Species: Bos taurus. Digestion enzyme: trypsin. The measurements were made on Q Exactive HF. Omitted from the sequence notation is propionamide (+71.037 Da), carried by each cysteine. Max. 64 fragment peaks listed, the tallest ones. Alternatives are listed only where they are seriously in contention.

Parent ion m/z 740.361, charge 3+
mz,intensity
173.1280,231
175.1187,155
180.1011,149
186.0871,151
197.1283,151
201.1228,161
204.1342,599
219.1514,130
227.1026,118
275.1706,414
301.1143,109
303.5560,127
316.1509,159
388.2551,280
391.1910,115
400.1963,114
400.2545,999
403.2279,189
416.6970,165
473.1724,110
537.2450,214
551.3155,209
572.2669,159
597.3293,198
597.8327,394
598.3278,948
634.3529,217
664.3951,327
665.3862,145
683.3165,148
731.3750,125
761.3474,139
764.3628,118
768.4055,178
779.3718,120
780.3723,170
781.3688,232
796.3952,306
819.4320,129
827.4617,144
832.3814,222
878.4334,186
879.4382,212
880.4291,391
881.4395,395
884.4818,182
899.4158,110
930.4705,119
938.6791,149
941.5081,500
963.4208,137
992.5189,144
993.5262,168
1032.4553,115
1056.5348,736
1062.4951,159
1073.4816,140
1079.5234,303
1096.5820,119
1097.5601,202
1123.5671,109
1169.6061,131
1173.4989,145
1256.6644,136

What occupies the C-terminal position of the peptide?
Lysine, i.e. K.

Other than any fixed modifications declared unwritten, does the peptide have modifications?
Yes, the peptide has oxidation on M2.

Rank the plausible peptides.
* IM(+15.99)KGEADAMSLDGGYLYIAGK	high

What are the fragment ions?
mz,ion
197.13,b2-CH4SO+
204.13,y2+
275.17,y3+
316.15,internal SLD
388.26,y4+
416.70,b8++
551.32,y5+
664.40,y6+
761.35,b7+
827.46,y7+
832.38,b8+
884.48,y8+
941.51,y9+
963.42,b9+
1032.46,b10-H2O+
1056.53,y10+
1169.61,y11+
1256.66,y12+

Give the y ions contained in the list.
y2, y3, y4, y5, y6, y7, y8, y9, y10, y11 and y12.

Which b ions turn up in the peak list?
b7, b8 and b9.

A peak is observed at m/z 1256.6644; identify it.
mz=1256.6644; ion=y12+; description=the last 12 residues (SLDGGYLYIAGK), charge 1+